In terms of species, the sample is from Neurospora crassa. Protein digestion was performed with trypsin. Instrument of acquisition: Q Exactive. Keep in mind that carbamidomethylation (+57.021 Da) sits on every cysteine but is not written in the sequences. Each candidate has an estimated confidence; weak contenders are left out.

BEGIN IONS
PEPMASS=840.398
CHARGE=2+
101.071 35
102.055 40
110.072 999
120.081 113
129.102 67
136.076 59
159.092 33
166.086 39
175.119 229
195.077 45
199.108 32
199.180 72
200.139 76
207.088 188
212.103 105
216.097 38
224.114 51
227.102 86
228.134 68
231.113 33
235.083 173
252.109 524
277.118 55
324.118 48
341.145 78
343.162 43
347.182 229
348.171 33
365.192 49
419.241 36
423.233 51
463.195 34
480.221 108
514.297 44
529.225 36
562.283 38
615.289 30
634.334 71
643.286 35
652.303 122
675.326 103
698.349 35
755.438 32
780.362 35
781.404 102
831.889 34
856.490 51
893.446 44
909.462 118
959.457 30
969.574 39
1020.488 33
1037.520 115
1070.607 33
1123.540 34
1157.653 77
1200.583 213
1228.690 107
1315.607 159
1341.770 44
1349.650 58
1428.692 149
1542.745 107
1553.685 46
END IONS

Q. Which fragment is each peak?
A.
* 110.072 = imm H
* 252.109 = b_2
* 175.119 = y_1
* 347.182 = b_3-H2O
* 1200.583 = y_9
* 235.083 = b_2-NH3
* 1315.607 = y_10
* 1428.692 = y_11
* 909.462 = y_7
* 1037.520 = y_8
* 120.081 = imm F
* 480.221 = b_4
* 1542.745 = y_12
* 781.404 = y_6
* 200.139 = internal NL-CO
* 634.334 = y_5
* 228.134 = internal NL
* 136.076 = imm Y
* 224.114 = a_2
* 365.192 = b_3
* 343.162 = internal NLD
* 216.097 = internal SQ
* 419.241 = y_3
* 101.071 = imm Q
* 643.286 = b_5
* 831.889 = prec-NH3^2+
* 463.195 = b_4-NH3
* 348.171 = b_3-NH3
* 1020.488 = y_8-NH3
* 615.289 = a_5

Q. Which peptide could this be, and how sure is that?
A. HNLDYQQFSQMLR, probability 99%

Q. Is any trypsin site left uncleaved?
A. No missed sites.